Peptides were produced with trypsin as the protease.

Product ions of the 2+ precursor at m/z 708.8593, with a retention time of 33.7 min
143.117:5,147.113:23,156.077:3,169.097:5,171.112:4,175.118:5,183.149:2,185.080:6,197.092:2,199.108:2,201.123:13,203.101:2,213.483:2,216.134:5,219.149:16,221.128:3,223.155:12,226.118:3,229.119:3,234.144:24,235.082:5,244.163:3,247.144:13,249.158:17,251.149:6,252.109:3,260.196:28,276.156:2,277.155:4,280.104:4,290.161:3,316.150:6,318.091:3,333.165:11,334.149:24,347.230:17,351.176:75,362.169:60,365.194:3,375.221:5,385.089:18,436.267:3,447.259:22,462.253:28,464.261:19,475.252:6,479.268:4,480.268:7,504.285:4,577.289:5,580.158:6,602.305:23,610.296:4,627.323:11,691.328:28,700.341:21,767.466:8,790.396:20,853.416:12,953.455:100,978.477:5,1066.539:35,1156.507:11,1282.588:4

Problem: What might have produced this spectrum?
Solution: VNHIYVNSDDIK
Posterior probability: 0.99

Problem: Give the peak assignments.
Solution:
953.455  y8
351.176  b3
1066.539  y9
691.328  y6
260.196  y2
334.149  b3-NH3
602.305  y10(2+)
147.113  y1
700.341  p-NH3(2+)
790.396  y7
464.261  b4
249.158  int IY-CO
201.123  int DI-CO
223.155  int HI-CO
627.323  b5
333.165  b3-H2O
251.149  int HI
577.289  y5
375.221  y3
277.155  int IY
610.296  b5-NH3
252.109  int NH
436.267  a4
365.194  int NHI
229.119  int DI
318.091  int SDD
197.092  b2-NH3

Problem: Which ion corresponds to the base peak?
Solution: m/z 953.455, ion y8, the last 8 residues (YVNSDDIK), charge 1+.

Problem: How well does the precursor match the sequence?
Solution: The calculated m/z equals 708.8595; accordingly, the error equals -0.3 ppm.

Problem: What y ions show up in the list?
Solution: y1, y2, y3, y5, y6, y7, y8, y9 and y10.